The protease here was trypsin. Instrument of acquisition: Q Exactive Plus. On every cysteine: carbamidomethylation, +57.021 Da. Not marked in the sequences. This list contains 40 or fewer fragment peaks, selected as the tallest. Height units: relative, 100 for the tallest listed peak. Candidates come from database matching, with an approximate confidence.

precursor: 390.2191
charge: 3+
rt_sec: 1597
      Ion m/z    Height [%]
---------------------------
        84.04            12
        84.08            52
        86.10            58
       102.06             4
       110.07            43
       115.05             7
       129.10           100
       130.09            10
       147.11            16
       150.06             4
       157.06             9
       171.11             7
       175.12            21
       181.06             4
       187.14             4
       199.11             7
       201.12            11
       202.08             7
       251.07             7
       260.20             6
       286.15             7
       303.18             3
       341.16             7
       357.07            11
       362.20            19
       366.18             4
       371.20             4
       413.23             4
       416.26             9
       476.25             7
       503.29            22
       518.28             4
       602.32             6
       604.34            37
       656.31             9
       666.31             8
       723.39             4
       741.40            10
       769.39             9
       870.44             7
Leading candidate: AKDLHTSIQR (99%)
Mods: none | Formula: C49H85N17O16 | Precursor mass error: -0.5 ppm | Intensity explained: 56% | Backbone bonds with an ion: 6 of 9 | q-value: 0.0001 | Precursor neutral mass: 1167.635 Da | Order not fixed by the main ion series: A1-L4
Fragment ions:
imm(L/I) 86.10
imm(K-NH3) 84.08
imm(H) 110.07
y5 604.34
y4 503.29
y1 175.12
y6-H2O 2+ 362.20
imm(Q-NH3) 84.04
int(SI) 201.12
y6 741.40
y3 416.26
y2-NH3 286.15
y8-H2O 2+ 476.25
y6-H2O 723.39
int(DLH) 366.18
y6 2+ 371.20
y2 303.18